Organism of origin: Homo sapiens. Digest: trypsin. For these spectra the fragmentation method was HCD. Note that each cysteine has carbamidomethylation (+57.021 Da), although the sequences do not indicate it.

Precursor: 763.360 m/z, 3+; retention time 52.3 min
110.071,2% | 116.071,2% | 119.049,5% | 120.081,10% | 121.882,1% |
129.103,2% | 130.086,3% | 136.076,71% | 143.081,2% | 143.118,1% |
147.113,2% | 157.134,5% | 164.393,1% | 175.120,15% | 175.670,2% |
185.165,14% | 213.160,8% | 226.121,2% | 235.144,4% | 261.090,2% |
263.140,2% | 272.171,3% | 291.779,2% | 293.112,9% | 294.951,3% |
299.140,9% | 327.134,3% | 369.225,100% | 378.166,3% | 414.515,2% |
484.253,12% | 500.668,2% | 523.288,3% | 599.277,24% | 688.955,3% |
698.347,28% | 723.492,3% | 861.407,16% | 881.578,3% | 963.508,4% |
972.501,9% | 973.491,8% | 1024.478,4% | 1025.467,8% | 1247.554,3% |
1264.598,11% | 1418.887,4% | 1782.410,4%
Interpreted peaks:
  120.081 immonium F
  136.076 immonium Y
  175.120 y1
  235.144 internal-YV-CO
  263.140 internal-YV
  272.171 y2
  293.112 internal-YE
  299.140 internal-YY-CO
  327.134 internal-YY
  369.225 y3
  378.166 internal-YVD
  484.253 y4
  599.277 y5
  698.347 y6
  861.407 y7
  972.501 b8
  1024.478 y8
  1264.598 b10
Interpretation: [Carbamyl]-RRALGNNFYEYYVDDPPR (confidence 90%)
Mods: carbamylation on the N-terminus
Formula: C102H146N30O31
Calculated monoisotopic mass: 2287.0770 Da
Explained intensity: 76%
Bond coverage: 9 of 17
Protein: GTP cyclohydrolase 1 feedback regulatory protein (GCHFR, P30047)
Residues whose order the peaks leave open: R1-F8, Y9-E10